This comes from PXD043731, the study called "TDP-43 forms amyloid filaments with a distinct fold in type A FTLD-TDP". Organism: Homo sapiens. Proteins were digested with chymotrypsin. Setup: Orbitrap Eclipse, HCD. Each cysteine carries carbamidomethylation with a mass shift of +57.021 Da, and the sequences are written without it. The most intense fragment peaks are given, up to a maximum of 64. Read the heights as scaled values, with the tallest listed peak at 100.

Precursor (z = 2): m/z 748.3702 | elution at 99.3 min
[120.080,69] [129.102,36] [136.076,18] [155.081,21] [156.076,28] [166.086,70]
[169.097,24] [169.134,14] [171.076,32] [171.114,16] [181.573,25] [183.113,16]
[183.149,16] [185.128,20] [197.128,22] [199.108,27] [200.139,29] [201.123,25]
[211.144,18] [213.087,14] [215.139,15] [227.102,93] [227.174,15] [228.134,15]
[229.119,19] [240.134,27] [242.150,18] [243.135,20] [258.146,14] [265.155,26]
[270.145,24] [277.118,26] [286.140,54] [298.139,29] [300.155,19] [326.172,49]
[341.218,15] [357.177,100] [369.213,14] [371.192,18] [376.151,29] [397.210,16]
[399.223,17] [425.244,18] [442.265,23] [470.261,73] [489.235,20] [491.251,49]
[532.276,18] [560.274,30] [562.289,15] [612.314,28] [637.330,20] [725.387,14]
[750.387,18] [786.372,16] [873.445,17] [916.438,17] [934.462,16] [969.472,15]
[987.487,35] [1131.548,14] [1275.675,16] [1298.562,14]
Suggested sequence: STVGTPDYIAPEVF
P(correct): 90%
Elemental formula: C69H102N14O23 | Monoisotopic mass: 1494.7242 Da | Mass error: +1.1 ppm | Cleavages seen: 4 of 13 | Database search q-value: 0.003 | Neutral mass: 1494.726 Da | Order not fixed by the main ion series: S1-I9, P11-E12
Fragment ions:
m/z 166.086: y1
m/z 120.080: F immonium
m/z 491.251: y4
m/z 326.172: PEV internal
m/z 987.487: b10-H2O
m/z 171.076: b2-H2O
m/z 560.274: PDYIA internal
m/z 298.139: APE internal
m/z 376.151: PDY internal
m/z 240.134: TVG-H2O internal
m/z 265.155: y2
m/z 270.145: b3-H2O
m/z 489.235: PDYI internal
m/z 136.076: Y immonium
m/z 916.438: b9-H2O
m/z 397.210: APEV internal
m/z 934.462: b9
m/z 562.289: y5
m/z 258.146: TVG internal